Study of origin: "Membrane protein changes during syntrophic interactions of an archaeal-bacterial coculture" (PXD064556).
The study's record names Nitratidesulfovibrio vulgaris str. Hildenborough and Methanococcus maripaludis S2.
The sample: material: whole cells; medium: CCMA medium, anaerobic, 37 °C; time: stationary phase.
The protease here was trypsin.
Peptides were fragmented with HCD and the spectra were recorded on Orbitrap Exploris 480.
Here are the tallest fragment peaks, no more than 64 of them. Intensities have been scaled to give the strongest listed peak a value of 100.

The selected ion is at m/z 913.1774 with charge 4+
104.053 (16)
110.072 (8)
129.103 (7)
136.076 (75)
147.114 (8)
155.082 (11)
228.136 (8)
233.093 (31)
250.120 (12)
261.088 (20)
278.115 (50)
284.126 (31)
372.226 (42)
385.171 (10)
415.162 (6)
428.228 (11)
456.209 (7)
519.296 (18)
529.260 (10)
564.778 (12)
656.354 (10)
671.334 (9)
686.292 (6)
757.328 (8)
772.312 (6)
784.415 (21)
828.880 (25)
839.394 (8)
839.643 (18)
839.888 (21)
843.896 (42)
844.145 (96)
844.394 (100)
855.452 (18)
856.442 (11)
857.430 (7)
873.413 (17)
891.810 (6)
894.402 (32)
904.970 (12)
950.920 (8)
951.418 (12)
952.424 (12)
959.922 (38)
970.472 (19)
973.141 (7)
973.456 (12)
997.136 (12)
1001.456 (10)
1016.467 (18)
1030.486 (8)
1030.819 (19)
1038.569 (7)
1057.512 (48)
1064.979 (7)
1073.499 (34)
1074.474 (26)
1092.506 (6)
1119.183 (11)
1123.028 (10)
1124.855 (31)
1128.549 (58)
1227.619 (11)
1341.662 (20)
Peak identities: 844.394 = y32^4+ M+2; 844.145 = y32^4+ M+1; 136.076 = Y immonium; 1128.549 = y11; 278.115 = b2; 1057.512 = y10; 372.226 = y3; 843.896 = y32^4+; 1073.499 = y30^3+; 1124.855 = y32^3+; 284.126 = int(PGE); 784.415 = y7; 261.088 = b2-17; 1341.662 = y13; 970.472 = y9; 1030.819 = y29^3+ M+1; 519.296 = y4; 855.452 = y8; 104.053 = M immonium; 564.778 = y11^2+; 250.120 = a2; 428.228 = y8^2+; 155.082 = int(PG); 1227.619 = y12; 656.354 = y5; 385.171 = int(PGET); 529.260 = y10^2+; 671.334 = y13^2+; 1030.486 = y29^3+; 228.136 = int(IN); 147.114 = y1; 110.072 = H immonium; 129.103 = y1-18; 456.209 = int(PGETA); 1092.506 = y31^3+; 415.162 = b4-17
Match: YNPGETASNDVLQRGDTDMMINVASDAGAHFPQK, probability 90%
Mods: none
Elemental formula: C153H237N45O55S2
Precursor error: +6.3 ppm
Share of listed intensity explained: 70%
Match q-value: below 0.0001
Protein: Tungsten-containing formylmethanofuran dehydrogenase 2 subunit B (fwdB, Q6LWL8)
Residues: 322-355
Residues the ladder does not order: Y1-N2, T6-I21, G28-A29, P32-Q33